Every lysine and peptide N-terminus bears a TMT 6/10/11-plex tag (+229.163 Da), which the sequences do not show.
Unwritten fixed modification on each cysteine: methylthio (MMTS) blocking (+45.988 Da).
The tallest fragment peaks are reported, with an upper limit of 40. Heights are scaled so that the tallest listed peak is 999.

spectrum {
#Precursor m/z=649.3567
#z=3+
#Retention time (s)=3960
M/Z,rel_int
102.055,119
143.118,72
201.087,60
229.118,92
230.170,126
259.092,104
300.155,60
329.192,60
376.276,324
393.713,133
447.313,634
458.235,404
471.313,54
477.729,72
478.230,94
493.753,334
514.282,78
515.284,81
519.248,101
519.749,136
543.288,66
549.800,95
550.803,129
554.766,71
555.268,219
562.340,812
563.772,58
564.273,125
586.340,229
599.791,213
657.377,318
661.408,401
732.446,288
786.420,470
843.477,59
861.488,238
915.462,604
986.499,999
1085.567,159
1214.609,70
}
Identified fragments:
102.055,imm E
201.087,internal AE
229.118,internal VE
230.170,tag ion
259.092,internal EE
300.155,internal EAV
376.276,y1
447.313,y2
471.313,b2
562.340,y3
586.340,b3
657.377,b4
661.408,y4
732.446,y5
786.420,b5
843.477,y6-H2O
861.488,y6
915.462,b6
986.499,b7
1085.567,b8
1214.609,b9
Proposed peptide: LQDAEEAVEAVN[Deamidated]AK (confidence 0.99)
Modified residues: deamidation on N12
Formula: C78[13C]8H142N18[15N]2O30
Monoisotopic mass: 1945.0410 Da
Precursor error: +3.7 ppm
Cleavages seen: 12 of 13
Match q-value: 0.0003
Order taken from the database: L1-Q2

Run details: Material from Mus musculus was analysed. Peptides were generated by digestion with trypsin. MS/MS acquired on Orbitrap Fusion Lumos.